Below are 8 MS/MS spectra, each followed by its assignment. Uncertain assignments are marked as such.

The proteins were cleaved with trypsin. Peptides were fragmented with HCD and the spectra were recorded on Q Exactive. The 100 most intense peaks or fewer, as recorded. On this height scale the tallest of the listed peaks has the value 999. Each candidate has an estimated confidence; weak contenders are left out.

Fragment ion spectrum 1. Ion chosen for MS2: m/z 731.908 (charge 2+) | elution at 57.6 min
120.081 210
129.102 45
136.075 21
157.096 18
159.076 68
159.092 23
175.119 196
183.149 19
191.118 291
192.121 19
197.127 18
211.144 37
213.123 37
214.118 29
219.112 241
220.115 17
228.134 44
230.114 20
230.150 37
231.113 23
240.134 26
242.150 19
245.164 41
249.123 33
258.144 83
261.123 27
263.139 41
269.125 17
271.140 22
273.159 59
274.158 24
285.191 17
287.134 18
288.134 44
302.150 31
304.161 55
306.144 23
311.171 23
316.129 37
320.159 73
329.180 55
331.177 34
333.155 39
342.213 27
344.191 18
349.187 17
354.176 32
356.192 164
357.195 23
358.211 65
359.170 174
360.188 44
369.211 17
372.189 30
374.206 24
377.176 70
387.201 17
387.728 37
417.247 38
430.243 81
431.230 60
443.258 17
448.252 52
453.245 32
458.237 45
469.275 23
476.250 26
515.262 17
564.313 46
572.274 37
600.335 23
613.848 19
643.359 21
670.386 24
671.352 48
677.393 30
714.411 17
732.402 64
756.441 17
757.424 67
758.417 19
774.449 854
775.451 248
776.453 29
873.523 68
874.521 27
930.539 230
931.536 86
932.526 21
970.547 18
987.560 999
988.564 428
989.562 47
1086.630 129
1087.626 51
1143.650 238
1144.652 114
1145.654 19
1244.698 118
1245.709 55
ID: AFTGVGGVPLFIER (prob. 0.99)
Measured neutral mass: 1461.801 Da
Order taken from the database: A1-F2
What each peak is: 987.560 [y9]; 774.449 [y6]; 988.564 [y9 M+1]; 191.118 [a2]; 775.451 [y6 M+1]; 219.112 [b2]; 1143.650 [y11]; 930.539 [y8]; 120.081 [F immonium]; 175.119 [y1]; 359.170 [b4-H2O]; 1086.630 [y10]; 1244.698 [y12]; 1144.652 [y11 M+1]; 931.536 [y8 M+1]; 258.144 [int. TGV]; 320.159 [b3]; 873.523 [y7]; 159.076 [int. TG]; 757.424 [y6-NH3]; 358.211 [int. PLF]; 304.161 [y2]; 1245.709 [y12 M+1]; 448.252 [a5]; 1087.626 [y10 M+1]; 671.352 [b8-H2O]; 989.562 [y9 M+2]; 564.313 [y4]; 458.237 [b5-H2O]; 129.102 [int. GV-CO]; 288.134 [int. FTG-H2O]; 417.247 [y3]; 211.144 [int. PL]; 249.123 [int. FT]; 302.150 [b3-H2O]; 677.393 [y5]; 776.453 [y6 M+2]; 214.118 [int. GVG]; 874.521 [y7 M+1]; 240.134 [int. TGV-H2O]; 476.250 [b5]; 306.144 [int. FTG]; 311.171 [int. GGVP]; 600.335 [int. PLFIE]; 231.113 [int. FT-H2O]; 271.140 [int. GVGG]; 183.149 [int. PL-CO]; 1145.654 [y11 M+2]; 192.121 [a2 M+1]; 613.848 [y12-H2O²⁺]; 287.134 [y2-NH3]; 197.127 [int. VP]; 157.096 [int. GV]; 515.262 [b6-H2O]; 756.441 [y6-H2O]; 220.115 [b2 M+1]

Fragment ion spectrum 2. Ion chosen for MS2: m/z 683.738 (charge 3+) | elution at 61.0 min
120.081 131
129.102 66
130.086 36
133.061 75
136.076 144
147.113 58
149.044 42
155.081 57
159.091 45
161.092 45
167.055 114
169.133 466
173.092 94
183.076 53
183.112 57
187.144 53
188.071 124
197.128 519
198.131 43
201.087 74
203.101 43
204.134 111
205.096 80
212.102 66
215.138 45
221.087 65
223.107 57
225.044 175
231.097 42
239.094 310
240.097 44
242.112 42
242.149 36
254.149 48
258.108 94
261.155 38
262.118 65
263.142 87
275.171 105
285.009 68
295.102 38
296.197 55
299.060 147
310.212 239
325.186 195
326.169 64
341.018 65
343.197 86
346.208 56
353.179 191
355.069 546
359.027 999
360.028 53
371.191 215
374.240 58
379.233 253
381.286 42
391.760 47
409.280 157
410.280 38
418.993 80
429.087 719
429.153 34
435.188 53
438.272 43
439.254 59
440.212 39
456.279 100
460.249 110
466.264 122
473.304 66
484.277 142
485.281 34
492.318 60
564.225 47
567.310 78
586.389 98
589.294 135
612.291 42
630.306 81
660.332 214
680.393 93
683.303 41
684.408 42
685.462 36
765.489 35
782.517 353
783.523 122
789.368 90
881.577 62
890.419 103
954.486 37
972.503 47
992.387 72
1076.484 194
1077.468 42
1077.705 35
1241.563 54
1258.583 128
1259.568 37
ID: TSAEQILTAGPVVPVIVINK (prob. 0.90)
Measured neutral mass: 2048.192 Da
Order taken from the database: T1-I6, L7-G10, P11-V12
What each peak is: 782.517 [y7]; 783.523 [y7 M+1]; 456.279 [y4-NH3]; 586.389 [y5]; 630.306 [b6]; 129.102 [y1-H2O]; 473.304 [y4]; 881.577 [y8]; 147.113 [y1]; 374.240 [y3]; 972.503 [b10]; 391.760 [y7²⁺]; 161.092 [a2]; 612.291 [b6-H2O]; 242.112 [b3-H2O]; 261.155 [y2]; 954.486 [b10-H2O]; 130.086 [y1-NH3]; 685.462 [y6]; 765.489 [y7-NH3]; 1077.705 [y10]

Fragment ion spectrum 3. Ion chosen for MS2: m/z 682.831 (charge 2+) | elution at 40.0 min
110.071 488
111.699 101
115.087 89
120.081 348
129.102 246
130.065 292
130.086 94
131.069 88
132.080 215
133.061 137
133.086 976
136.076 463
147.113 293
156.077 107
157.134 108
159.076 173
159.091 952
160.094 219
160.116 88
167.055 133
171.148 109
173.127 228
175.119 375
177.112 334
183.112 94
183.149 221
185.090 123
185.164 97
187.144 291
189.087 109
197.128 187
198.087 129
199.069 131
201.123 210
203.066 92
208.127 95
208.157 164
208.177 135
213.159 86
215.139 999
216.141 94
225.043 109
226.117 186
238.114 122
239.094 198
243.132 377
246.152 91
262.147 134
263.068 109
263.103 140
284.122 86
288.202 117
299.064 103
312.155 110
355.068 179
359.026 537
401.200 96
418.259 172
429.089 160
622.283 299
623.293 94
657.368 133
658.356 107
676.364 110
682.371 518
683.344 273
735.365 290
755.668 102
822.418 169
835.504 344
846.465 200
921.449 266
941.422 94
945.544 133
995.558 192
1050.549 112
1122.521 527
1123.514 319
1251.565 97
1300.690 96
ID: LEGGSWLC(cam)DTVK (prob. 0.99)
Measured neutral mass: 1363.647 Da
Order taken from the database: G3-S5, C8-V11
What each peak is: 215.139 [a2]; 159.091 [W immonium]; 1122.521 [y10]; 243.132 [b2]; 1123.514 [y10 M+1]; 622.283 [y5]; 147.113 [y1]; 735.365 [y6]; 921.449 [y7]; 129.102 [y1-H2O]; 160.094 [W immonium M+1]; 1251.565 [y11]; 216.141 [a2 M+1]; 130.086 [y1-NH3]

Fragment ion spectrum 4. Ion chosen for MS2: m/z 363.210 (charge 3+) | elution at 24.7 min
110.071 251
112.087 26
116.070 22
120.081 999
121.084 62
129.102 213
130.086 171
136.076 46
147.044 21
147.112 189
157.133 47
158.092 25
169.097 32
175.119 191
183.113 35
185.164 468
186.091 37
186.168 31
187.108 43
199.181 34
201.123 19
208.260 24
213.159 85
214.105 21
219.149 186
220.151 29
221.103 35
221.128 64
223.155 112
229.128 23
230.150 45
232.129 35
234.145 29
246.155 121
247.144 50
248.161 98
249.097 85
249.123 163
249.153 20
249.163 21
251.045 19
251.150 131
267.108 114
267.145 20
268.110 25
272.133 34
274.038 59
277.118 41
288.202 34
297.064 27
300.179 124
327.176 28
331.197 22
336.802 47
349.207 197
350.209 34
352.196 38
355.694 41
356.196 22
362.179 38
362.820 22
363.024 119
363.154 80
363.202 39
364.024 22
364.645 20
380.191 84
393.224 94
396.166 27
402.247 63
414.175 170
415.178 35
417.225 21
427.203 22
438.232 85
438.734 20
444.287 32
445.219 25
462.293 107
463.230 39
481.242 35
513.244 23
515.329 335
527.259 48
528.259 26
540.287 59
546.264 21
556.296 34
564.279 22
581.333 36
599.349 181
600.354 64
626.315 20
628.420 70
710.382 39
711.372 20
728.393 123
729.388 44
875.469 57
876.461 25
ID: IVFEHITTK (prob. 0.99)
Measured neutral mass: 1086.608 Da
Order taken from the database: I1-V2
What each peak is: 120.081 [F immonium]; 185.164 [a2]; 110.071 [H immonium]; 129.102 [y1-H2O]; 349.207 [y3]; 147.112 [y1]; 219.149 [int. VF-CO]; 599.349 [y5]; 130.086 [y1-NH3]; 414.175 [int. FEH]; 249.123 [int. FE-CO]; 251.150 [int. HI]; 300.179 [y5²⁺]; 728.393 [y6]; 267.108 [int. EH]; 223.155 [int. HI-CO]; 462.293 [y4]; 248.161 [y2]; 249.097 [int. EH-H2O]; 213.159 [b2]; 438.232 [y7²⁺]; 380.191 [int. EHI]; 600.354 [y5 M+1]; 121.084 [F immonium M+1]; 875.469 [y7]; 247.144 [int. VF]; 527.259 [int. FEHI]; 230.150 [y2-H2O]; 277.118 [int. FE]; 355.694 [y6-H2O²⁺]; 710.382 [y6-H2O]; 362.179 [int. EHI-H2O]; 352.196 [int. HIT]; 581.333 [y5-H2O]; 415.178 [int. FEH M+1]; 481.242 [int. EHIT]; 350.209 [y3 M+1]; 186.168 [a2 M+1]; 220.151 [int. VF-CO M+1]; 396.166 [int. FEH-H2O]; 528.259 [int. FEHI M+1]; 268.110 [int. EH M+1]; 513.244 [int. VFEH]; 116.070 [y2-NH3²⁺]; 331.197 [y3-H2O]; 356.196 [y6-H2O²⁺ M+1]; 711.372 [y6-NH3]; 438.734 [y7²⁺ M+1]

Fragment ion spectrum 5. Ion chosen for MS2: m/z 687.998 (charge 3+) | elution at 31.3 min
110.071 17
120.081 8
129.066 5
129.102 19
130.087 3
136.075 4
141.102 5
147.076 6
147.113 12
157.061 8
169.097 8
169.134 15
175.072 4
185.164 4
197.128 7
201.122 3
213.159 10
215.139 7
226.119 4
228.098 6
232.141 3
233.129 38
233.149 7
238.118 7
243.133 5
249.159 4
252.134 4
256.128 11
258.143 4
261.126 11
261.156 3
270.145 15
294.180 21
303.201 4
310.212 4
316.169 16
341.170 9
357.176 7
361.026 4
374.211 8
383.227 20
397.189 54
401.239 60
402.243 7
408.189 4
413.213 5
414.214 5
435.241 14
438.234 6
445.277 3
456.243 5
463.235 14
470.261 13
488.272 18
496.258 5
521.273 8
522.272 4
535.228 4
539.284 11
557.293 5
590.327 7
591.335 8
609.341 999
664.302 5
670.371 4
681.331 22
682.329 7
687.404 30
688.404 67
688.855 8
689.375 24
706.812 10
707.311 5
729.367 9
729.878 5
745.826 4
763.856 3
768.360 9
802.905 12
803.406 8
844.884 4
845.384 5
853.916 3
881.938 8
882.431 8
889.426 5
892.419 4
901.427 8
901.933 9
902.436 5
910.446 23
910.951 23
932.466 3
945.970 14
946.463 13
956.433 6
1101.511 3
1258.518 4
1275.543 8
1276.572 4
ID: M(ox)IIYLHGFDSTSPGNHEK (prob. 0.60); alternatively another sequence or form (prob. 0.40)
Measured neutral mass: 2060.972 Da
What each peak is: 233.129 [a2]; 681.331 [y6]; 129.102 [y1-H2O]; 110.071 [H immonium]; 147.113 [y1]; 261.126 [b2]; 706.812 [y13²⁺]; 341.170 [y6²⁺]; 901.933 [y16²⁺ M+1]; 768.360 [y7]; 901.427 [y16²⁺]; 120.081 [F immonium]; 374.211 [b3]; 1275.543 [y12]; 682.329 [y6 M+1]; 197.128 [b2-CH4SO]; 956.433 [y9]; 902.436 [y16²⁺ M+2]; 845.384 [y15²⁺ M+1]; 707.311 [y13²⁺ M+1]; 413.213 [y3]; 664.302 [y6-NH3]; 496.258 [b8²⁺]; 136.075 [Y immonium]; 844.884 [y15²⁺]; 310.212 [b3-CH4SO]; 258.143 [y2-H2O]; 1258.518 [y12-NH3]; 892.419 [y16-H2O²⁺]; 130.087 [y1-NH3]

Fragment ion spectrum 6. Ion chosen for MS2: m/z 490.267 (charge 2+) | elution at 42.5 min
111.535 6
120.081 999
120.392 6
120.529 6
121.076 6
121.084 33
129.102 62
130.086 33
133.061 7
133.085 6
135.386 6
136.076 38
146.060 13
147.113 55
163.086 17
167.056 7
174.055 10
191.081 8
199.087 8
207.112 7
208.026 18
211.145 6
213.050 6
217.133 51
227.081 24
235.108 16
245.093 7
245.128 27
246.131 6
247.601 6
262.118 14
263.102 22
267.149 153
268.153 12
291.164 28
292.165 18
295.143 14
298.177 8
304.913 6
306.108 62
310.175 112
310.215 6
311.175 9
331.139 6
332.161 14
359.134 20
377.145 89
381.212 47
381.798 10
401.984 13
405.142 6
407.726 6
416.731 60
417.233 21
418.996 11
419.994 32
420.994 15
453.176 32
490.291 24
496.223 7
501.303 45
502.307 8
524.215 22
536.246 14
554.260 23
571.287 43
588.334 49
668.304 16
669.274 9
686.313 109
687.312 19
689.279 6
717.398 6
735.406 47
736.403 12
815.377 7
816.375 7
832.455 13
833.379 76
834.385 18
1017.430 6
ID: FPFSPLSGK (prob. 0.99)
Measured neutral mass: 978.519 Da
Order taken from the database: P5-L6, S7-G8
What each peak is: 120.081 [F immonium]; 129.102 [y1-H2O]; 416.731 [y8²⁺]; 147.113 [y1]; 217.133 [a2]; 588.334 [y6]; 735.406 [y7]; 501.303 [y5]; 130.086 [y1-NH3]; 291.164 [y3]; 245.128 [b2]; 417.233 [y8²⁺ M+1]; 235.108 [int. FS]; 332.161 [int. PFS]; 832.455 [y8]; 736.403 [y7 M+1]; 298.177 [int. SPL]; 502.307 [y5 M+1]; 207.112 [int. FS-CO]; 717.398 [y7-H2O]; 246.131 [b2 M+1]; 407.726 [y8-H2O²⁺]; 211.145 [int. PL]

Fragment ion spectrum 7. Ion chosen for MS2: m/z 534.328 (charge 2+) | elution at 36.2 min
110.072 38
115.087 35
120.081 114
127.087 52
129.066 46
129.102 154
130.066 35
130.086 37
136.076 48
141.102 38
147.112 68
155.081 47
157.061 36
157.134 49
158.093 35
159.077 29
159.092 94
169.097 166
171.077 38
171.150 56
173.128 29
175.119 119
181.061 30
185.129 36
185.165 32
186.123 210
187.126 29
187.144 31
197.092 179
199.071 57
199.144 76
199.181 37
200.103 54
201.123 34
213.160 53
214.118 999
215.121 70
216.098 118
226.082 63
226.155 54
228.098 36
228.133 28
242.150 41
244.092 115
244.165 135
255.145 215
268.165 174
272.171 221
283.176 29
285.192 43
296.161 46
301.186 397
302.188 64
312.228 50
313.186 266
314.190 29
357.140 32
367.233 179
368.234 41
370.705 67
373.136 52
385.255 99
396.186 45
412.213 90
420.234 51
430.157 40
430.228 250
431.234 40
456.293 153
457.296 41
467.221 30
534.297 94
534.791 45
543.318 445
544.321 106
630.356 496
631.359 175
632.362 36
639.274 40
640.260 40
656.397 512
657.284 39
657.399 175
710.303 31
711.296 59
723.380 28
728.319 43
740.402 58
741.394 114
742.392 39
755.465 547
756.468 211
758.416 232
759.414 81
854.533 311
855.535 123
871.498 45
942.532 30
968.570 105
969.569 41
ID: VNVVIIEGPK (prob. 0.99)
Measured neutral mass: 1066.641 Da
Order taken from the database: none
What each peak is: 214.118 [b2]; 755.465 [y7]; 656.397 [y6]; 543.318 [y5]; 301.186 [y3]; 854.533 [y8]; 313.186 [b3]; 430.228 [y4]; 756.468 [y7 M+1]; 186.123 [a2]; 197.092 [b2-NH3]; 657.399 [y6 M+1]; 129.102 [y1-H2O]; 244.165 [y2]; 855.535 [y8 M+1]; 544.321 [y5 M+1]; 968.570 [y9]; 199.144 [int. VV]; 215.121 [b2 M+1]; 147.112 [y1]; 302.188 [y3 M+1]; 171.150 [int. VV-CO]; 226.155 [y2-H2O]; 213.160 [int. VI]; 127.087 [int. GP-CO]; 312.228 [int. VVI]; 155.081 [int. GP]; 296.161 [b3-NH3]; 285.192 [a3]; 969.569 [y9 M+1]; 431.234 [y4 M+1]; 130.086 [y1-NH3]; 185.165 [int. VI-CO]; 314.190 [b3 M+1]; 187.126 [a2 M+1]; 283.176 [y3-H2O]

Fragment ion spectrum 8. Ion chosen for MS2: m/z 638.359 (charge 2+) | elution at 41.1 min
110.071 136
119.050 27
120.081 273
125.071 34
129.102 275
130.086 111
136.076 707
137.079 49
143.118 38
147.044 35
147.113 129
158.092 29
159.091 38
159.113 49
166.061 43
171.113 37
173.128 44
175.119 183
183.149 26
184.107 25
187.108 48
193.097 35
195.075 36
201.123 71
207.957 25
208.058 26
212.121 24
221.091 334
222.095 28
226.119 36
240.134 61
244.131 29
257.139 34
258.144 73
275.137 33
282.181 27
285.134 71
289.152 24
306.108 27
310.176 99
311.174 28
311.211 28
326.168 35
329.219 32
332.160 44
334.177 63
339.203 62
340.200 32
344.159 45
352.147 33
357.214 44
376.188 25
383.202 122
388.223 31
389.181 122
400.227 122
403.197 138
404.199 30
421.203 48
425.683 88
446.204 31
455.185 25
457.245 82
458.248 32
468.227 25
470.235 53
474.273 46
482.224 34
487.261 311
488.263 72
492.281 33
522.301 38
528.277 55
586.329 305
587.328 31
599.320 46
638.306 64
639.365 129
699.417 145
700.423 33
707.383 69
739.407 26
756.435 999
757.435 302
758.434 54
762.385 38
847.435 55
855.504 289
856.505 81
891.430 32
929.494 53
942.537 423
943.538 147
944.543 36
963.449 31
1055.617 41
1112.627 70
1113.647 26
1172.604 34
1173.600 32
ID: YGLSVGLVSPQR (prob. 0.99)
Measured neutral mass: 1274.703 Da
Order taken from the database: Y1-G2, P10-Q11
What each peak is: 756.435 [y7]; 136.076 [Y immonium]; 942.537 [y9]; 221.091 [b2]; 487.261 [y4]; 586.329 [y5]; 757.435 [y7 M+1]; 855.504 [y8]; 175.119 [y1]; 943.538 [y9 M+1]; 699.417 [y6]; 403.197 [b4-H2O]; 383.202 [y3-NH3]; 400.227 [y3]; 856.505 [y8 M+1]; 258.144 [int. GLS]; 488.263 [y4 M+1]; 201.123 [int. LS]; 334.177 [b3]; 240.134 [int. GLS-H2O]; 758.434 [y7 M+2]; 470.235 [y4-NH3]; 159.113 [int. SV-CO]; 137.079 [Y immonium M+1]; 421.203 [b4]; 187.108 [int. SV]; 173.128 [int. LS-CO]; 357.214 [int. GLSV]; 1055.617 [y10]; 143.118 [int. GL-CO]; 171.113 [int. GL]; 226.119 [int. PQ]; 944.543 [y9 M+2]; 193.097 [a2]; 700.423 [y6 M+1]; 587.328 [y5 M+1]; 404.199 [b4-H2O M+1]; 158.092 [y1-NH3]; 244.131 [int. SVG]; 222.095 [b2 M+1]; 739.407 [y7-NH3]